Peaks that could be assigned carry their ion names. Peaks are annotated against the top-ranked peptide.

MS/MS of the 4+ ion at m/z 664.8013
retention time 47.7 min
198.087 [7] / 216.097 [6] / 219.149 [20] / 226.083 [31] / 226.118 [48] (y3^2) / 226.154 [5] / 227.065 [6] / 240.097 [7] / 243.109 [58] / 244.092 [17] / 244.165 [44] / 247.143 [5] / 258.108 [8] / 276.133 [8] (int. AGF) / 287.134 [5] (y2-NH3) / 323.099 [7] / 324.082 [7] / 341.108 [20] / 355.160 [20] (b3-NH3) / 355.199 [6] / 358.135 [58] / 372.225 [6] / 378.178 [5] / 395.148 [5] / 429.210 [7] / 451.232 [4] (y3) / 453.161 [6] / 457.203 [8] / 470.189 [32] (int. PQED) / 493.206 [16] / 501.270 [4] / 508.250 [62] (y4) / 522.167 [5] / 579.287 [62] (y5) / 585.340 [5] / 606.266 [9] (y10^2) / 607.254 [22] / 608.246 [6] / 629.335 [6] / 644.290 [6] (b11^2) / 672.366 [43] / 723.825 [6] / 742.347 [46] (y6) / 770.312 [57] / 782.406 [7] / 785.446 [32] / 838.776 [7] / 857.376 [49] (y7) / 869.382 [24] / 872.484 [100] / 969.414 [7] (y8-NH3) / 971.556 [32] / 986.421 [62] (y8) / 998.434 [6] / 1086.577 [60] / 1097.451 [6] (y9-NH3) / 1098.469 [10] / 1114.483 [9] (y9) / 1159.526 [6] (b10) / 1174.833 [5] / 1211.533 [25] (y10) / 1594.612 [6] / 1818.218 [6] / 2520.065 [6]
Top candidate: KNEKAEENTDQASPQEDYAGFER
How sure: 0.90
Lower-ranked matches: -
PTMs: none | Molecular formula: C110H166N32O45 | Calculated mass: 2655.1685 Da | Mass error: +2.9 ppm | Intensity explained: 36% | Residues the ladder does not order: K1-D10, A12-S13, F21-R23

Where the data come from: The sample material stems from Homo sapiens. Sample details: material: cultured cells; fraction: HILIC fraction 14. Enzyme: trypsin. Note that fragmentation was by HCD.